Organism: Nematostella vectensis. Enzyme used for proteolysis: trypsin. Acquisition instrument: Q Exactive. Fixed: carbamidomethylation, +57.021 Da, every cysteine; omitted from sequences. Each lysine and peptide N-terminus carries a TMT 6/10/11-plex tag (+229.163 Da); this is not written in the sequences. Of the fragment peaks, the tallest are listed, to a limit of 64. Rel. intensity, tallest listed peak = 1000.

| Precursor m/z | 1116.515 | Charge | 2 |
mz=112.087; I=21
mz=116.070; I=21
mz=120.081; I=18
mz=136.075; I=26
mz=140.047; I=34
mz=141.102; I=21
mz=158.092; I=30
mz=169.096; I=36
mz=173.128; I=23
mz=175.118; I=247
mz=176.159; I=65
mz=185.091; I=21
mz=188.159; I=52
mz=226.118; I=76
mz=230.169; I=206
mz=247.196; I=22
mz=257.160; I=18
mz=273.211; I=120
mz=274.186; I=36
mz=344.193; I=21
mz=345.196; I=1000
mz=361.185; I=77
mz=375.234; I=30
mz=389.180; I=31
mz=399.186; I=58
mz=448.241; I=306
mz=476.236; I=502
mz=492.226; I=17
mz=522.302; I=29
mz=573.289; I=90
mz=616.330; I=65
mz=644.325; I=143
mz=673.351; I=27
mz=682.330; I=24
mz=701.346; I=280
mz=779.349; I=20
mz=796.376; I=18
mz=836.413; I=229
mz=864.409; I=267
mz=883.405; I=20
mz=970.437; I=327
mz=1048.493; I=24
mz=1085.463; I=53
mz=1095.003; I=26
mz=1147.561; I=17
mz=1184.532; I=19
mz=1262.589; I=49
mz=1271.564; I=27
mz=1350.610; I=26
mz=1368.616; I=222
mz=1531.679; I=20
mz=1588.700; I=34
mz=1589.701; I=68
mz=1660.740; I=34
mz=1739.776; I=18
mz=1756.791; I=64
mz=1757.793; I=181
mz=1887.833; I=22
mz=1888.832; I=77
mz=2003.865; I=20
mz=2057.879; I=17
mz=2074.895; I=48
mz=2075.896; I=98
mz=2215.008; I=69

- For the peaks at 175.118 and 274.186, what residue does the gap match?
  The residue matching the gap of 99.068 is valine (V), residue mass 99.068.

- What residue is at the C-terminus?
  R = arginine.

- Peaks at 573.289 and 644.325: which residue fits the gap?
  The residue mass of alanine (A) is 71.037, which matches the gap of 71.036.

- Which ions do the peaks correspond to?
  175.118 y1 +R | 274.186 y2 +V | 375.234 y3 +T | 522.302 y4 +F | 682.330 y5 +C | 796.376 y6 +N | 883.405 y7 +S | 970.437 y8 +S | 1085.463 y9 +D | 1184.532 y10 +V | 1271.564 y11 +S | 1368.616 y12 +P | 1531.679 y13 +Y | 1588.700 y14 +G | 1756.791 y16 +PA | 1887.833 y17 +M | 345.196 b1 +D | 476.236 b2 +M | 573.289 b3 +P | 644.325 b4 +A | 701.346 b5 +G | 864.409 b6 +Y | 1048.493 b8 +PS | 1147.561 b9 +V | 1262.589 b10 +D | 158.092 y1-NH3 | 257.160 y2-NH3 | 779.349 y6-NH3 | 1350.610 y12-H2O | 1739.776 y16-NH3 | 448.241 a2 | 616.330 a4 | 673.351 a5 | 836.413 a6 | 141.102 internal PA-CO | 169.096 internal PA | 185.091 internal PS | 226.118 internal PAG | 389.180 internal PAGY | 399.186 internal PSVD | 112.087 imm R-NH3 | 120.081 imm F | 136.075 imm Y | 230.169 intact tag

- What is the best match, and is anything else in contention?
  DMPAGYPSVDSSNCFTVR - 0.99

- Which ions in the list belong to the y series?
  y1, y2, y3, y4, y5, y6, y7, y8, y9, y10, y11, y12, y13, y14, y16 and y17.